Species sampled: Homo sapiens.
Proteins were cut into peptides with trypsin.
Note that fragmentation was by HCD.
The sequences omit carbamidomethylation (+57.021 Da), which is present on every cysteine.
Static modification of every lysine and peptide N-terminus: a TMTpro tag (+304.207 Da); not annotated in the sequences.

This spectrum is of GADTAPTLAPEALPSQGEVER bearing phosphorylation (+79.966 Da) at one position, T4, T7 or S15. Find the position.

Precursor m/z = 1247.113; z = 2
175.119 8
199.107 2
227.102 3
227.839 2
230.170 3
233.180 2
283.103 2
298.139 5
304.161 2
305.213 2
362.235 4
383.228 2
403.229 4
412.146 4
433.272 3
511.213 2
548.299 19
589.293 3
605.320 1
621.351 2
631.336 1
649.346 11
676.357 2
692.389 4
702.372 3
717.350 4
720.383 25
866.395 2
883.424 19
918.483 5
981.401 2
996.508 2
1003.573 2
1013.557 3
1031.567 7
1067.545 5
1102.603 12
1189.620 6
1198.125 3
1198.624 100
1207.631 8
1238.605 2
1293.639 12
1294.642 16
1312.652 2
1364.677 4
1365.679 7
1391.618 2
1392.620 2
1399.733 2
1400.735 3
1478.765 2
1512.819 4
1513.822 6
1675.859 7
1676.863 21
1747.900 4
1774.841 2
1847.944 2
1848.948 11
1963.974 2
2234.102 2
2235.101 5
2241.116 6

Looking at b7 at 918.483, b8 at 1031.567 and b9 at 1102.603, the match is with S15, not with T7. Modification at S15 explains b4 at 649.346, b5 at 720.383 and b9 at 1102.603; modification at T4 does not. Position of the modification: S15. Written out: GADTAPTLAPEALPS(ph)QGEVER.

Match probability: 0.99
Identified fragments:
175.119  y1
199.107  PT internal
227.102  PE internal
298.139  APE internal
304.161  y2
305.213  intact tag
362.235  b1
383.228  APTL internal
403.229  y3
433.272  b2
548.299  b3
589.293  y5
621.351  a4
631.336  b4-H2O
649.346  b4
692.389  a5
702.372  b5-H2O
717.350  y6
720.383  b5
883.424  y8-H3PO4
918.483  b7
981.401  y8
996.508  y9-H3PO4
1003.573  a8
1013.557  b8-H2O
1031.567  b8
1067.545  y10-H3PO4
1102.603  b9
1198.125  p-H3PO4^2
1238.605  p-NH3^2
1293.639  y12-H3PO4
1294.642  y12-H3PO4 13C
1364.677  y13-H3PO4
1365.679  y13-H3PO4 13C
1391.618  y12
1392.620  y12 13C
1399.733  b12
1400.735  b12 13C
1512.819  b13
1513.822  b13 13C
1675.859  y16-H3PO4
1847.944  y18-H3PO4